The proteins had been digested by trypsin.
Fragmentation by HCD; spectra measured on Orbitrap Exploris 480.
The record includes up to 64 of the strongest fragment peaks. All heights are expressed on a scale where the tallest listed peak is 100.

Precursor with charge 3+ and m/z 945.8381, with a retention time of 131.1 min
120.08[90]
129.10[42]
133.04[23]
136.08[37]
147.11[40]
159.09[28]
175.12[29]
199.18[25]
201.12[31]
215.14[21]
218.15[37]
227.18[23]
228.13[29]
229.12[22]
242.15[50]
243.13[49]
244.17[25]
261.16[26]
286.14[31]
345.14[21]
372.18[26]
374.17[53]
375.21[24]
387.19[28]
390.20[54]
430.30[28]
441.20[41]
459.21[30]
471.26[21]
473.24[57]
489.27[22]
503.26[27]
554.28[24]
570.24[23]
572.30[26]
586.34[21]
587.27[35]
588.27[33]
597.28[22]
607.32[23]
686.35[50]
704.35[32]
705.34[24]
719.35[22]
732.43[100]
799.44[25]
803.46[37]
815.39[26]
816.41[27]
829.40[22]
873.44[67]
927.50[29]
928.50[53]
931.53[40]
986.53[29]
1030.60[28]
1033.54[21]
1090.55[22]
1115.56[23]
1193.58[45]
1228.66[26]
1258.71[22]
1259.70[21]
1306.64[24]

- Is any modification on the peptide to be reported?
  Yes, carbamidomethylation on C10.

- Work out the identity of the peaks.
  y1	147.11
y2	218.15
y4	430.30
y7	803.46
y8	931.53
y9	1030.60
y11	1258.71
b2	242.15
b5	607.32
b9	1033.54
b10	1193.58
b10^2	597.28
b11	1306.64
b12^2	704.35
y1-H2O	129.10
y2-NH3	201.12
b10-H2O^2	588.27
int. GLD	286.14
int. TGLD	387.19
imm C(cam)	133.04

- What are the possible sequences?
  LQVEHPVTEC[Carbamidomethyl]ITGLDLVQEMILVAK, near certain, 99%